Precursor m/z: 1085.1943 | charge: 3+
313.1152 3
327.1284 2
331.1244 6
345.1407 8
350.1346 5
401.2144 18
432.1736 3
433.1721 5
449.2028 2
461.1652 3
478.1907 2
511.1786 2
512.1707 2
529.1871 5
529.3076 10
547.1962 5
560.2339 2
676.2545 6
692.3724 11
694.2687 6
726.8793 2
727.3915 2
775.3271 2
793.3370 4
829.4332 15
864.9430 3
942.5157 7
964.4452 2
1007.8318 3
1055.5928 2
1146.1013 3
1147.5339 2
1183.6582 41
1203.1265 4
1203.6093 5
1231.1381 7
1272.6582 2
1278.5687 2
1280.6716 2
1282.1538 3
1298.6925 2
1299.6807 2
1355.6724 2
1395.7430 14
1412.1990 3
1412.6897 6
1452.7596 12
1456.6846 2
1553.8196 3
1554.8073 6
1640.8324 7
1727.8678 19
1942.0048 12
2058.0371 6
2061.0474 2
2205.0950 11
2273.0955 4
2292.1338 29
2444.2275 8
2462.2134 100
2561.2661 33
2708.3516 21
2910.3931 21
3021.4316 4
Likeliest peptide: SEQSDFVGLSFDTISSTGPN[Deamidated]GAIIHYKPER
Chance of being right: 99%
PTMs: deamidation on N20; Formula: C143H217N37O50; Error: +1.1 ppm; Explained intensity: 46%; Bonds covered: 19 of 29; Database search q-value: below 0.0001; Protein's organism: Sordaria macrospora
Peak identities: 1183.6582 (y10); 1727.8678 (y16); 401.2144 (y3); 829.4332 (y6); 1395.7430 (y12); 1452.7596 (y13); 1942.0048 (y18); 692.3724 (y5); 529.3076 (y4); 345.1407 (b3); 2444.2275 (y23-NH3); 1640.8324 (y15); 942.5157 (y7); 1231.1381 (y23 2+); 676.2545 (b6-H2O); 694.2687 (b6); 331.1244 (internal-QSD); 529.1871 (b5-H2O); 547.1962 (b5); 350.1346 (internal-SDF); 793.3370 (b7); 2273.0955 (y21-H2O); 1553.8196 (y14); 432.1736 (b4); 313.1152 (internal-QSD-H2O); 1280.6716 (y24 2+); 327.1284 (b3-H2O); 1055.5928 (y8); 775.3271 (b7-H2O); 478.1907 (internal-QSDF); 1298.6925 (y11); 726.8793 (y13 2+); 449.2028 (internal-SDFV)

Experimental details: The sample originates from Sordaria macrospora. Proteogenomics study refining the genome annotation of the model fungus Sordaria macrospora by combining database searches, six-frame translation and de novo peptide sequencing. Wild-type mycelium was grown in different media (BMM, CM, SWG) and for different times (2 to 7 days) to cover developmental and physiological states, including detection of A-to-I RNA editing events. Digestion enzyme: trypsin.